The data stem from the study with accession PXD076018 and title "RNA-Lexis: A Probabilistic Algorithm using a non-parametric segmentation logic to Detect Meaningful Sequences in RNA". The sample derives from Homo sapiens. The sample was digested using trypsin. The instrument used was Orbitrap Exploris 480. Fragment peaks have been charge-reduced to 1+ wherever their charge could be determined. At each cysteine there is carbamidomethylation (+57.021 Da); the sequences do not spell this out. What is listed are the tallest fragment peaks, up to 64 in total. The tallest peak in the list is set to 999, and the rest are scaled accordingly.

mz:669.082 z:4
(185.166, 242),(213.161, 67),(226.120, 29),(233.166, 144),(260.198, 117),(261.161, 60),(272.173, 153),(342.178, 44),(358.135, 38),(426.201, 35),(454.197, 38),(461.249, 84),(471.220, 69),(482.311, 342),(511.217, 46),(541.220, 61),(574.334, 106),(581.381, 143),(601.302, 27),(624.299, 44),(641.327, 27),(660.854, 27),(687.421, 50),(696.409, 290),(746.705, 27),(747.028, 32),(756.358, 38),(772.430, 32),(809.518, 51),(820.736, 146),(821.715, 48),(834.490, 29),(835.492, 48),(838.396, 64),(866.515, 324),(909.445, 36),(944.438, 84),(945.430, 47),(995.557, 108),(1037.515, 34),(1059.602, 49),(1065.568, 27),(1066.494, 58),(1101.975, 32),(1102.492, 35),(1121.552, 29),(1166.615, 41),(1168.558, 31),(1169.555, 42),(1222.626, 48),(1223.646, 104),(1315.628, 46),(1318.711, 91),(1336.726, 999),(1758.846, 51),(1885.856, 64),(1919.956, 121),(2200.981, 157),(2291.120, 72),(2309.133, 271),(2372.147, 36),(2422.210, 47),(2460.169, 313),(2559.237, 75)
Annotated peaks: a2+ = 185.166; b2+ = 213.161; y2+ = 260.198; b8++ = 426.201; y6+ = 772.430; b11+ = 1066.494; y18+ = 1919.956
Assignment: LVSGMQ[+0.9840]HPGSAGGVYETTQHFIDIK
ID confidence: 40%
Other candidates: LVSGMQHPGSAGGVYETTQHFIDIK selected as M+1 (prob. 5%); other (prob. 55%)
Deamidation and a 13C precursor both add about 1 Da.
Neutral mass: 2672.299 Da